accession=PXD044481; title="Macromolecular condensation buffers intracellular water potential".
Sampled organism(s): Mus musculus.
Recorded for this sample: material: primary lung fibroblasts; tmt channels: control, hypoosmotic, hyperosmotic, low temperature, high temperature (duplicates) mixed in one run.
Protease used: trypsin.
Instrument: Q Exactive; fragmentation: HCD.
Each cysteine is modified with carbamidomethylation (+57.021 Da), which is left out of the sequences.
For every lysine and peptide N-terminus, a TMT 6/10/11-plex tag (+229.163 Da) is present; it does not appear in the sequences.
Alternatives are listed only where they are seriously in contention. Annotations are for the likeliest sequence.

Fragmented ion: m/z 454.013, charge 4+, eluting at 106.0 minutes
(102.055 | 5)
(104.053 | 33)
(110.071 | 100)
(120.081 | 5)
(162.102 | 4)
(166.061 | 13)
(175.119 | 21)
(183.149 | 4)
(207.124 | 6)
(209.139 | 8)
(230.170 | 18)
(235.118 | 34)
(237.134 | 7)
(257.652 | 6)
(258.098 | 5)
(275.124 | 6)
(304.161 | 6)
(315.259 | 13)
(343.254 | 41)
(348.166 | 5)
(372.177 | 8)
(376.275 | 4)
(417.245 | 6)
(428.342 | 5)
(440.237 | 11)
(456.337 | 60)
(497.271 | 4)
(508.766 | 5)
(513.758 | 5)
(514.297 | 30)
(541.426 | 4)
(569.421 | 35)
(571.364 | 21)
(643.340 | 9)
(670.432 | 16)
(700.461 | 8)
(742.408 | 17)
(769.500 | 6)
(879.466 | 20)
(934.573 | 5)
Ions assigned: 175.119 y1 +R, 304.161 y2 +E, 417.245 y3 +L, 514.297 y4 +P, 257.652 y4++, 643.340 y5 +E, 742.408 y6 +V, 879.466 y7 +H, 440.237 y7++, 508.766 y8++ +H, 343.254 b1 +I, 456.337 b2 +I, 569.421 b3 +L, 700.461 b4 +M, 934.573 b6 +PH, 497.271 y4-NH3, 315.259 a1, 428.342 a2, 541.426 a3, 207.124 PH-CO internal, 209.139 HV-CO internal, 235.118 PH internal, 237.134 HV internal, 275.124 HH internal, 372.177 PHH internal, 102.055 imm. E, 104.053 imm. M, 110.071 imm. H, 230.170 whole tag
Sequences that fit:
1. IILMPHHVEPLER (0.99)
Mods: only the fixed ones
Formula: C80[13C]4H138N21[15N]O20S
Monoisotopic mass: 1812.0283 Da
Explained intensity: 86%
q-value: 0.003
Protein's organism: Mus musculus
Neutral mass: 1812.023 Da